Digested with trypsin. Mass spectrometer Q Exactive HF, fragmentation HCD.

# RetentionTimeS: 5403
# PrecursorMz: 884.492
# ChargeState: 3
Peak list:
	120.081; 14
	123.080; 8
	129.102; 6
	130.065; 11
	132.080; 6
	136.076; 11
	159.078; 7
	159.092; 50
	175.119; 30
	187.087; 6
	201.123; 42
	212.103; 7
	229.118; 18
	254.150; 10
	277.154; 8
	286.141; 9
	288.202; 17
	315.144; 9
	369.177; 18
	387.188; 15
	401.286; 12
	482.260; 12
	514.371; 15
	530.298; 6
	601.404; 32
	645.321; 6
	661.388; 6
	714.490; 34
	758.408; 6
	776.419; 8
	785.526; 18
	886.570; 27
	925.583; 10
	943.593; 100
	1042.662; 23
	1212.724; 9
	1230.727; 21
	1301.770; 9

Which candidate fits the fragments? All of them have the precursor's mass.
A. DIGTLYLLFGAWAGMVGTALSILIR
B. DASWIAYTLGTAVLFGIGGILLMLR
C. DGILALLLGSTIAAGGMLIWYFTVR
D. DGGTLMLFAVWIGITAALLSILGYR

DIGTLYLLFGAWAGMVGTALSILIR, labeled A.

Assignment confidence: 0.99
Matched peaks: 943.59: y9; 159.09: Imm-W; 201.12: a2; 714.49: y6; 601.40: y5; 175.12: y1; 886.57: y8; 1042.66: y10; 1230.73: y12; 229.12: b2; 369.18: b4-18; 785.53: y7; 288.20: y2; 514.37: y4; 387.19: b4; 120.08: Imm-F; 482.26: b5-18; 401.29: y3; 136.08: Imm-Y; 925.58: y9-18; 315.14: int(GAW); 1301.77: y13; 286.14: b3; 1212.72: y12-18; 277.15: int(LY); 776.42: b7; 159.08: int(GT); 758.41: b7-18; 645.32: b6-18